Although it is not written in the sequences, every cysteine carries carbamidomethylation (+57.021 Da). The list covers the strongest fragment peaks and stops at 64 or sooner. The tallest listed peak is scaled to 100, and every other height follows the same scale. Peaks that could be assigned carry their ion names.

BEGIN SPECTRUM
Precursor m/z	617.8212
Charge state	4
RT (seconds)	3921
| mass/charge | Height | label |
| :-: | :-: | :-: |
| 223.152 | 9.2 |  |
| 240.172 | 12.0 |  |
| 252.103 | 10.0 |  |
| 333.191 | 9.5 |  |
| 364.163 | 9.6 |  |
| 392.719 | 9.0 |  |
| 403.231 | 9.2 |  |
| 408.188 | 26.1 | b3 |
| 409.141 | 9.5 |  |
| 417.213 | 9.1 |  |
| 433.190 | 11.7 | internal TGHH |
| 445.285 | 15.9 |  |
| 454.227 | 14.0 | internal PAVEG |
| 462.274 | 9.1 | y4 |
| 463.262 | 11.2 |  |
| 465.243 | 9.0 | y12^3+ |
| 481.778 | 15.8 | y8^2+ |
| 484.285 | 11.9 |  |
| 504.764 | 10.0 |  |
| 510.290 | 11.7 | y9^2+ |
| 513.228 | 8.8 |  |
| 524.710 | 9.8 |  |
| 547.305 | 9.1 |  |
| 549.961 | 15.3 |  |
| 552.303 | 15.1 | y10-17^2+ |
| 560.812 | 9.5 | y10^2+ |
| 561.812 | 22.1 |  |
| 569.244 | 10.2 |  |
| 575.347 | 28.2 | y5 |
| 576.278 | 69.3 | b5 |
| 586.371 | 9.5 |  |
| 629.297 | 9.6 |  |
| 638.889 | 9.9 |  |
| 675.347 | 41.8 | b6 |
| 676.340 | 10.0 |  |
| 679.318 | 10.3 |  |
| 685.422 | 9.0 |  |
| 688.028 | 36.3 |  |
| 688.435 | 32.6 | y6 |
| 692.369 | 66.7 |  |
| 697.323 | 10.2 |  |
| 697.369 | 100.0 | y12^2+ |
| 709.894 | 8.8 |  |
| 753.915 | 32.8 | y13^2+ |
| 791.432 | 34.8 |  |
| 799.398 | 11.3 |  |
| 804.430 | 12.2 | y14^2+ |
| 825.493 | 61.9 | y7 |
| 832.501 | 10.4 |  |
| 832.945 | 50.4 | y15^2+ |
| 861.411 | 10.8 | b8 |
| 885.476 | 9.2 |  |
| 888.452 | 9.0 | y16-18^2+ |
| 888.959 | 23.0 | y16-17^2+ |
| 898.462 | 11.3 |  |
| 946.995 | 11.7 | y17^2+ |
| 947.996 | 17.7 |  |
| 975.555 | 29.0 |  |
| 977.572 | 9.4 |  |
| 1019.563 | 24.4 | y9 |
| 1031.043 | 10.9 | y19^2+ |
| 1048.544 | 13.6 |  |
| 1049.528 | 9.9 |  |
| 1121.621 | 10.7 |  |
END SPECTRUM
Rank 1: PFYPAVEGTLCLTGHHLILSSR
ID confidence: 99%
PTMs: only the fixed ones
Calculated mass: 2467.2682 Da
Error: -5.1 ppm
Share of listed intensity explained: 53%
Bonds covered: 14 of 21
Order taken from the database: P1-Y3, P4-A5, C11-L12, L19-R22

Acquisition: The analysed material came from Homo sapiens. Recorded for this sample: material: esophagogastric junction tissue. Digestion: trypsin. Recorded on autoflex.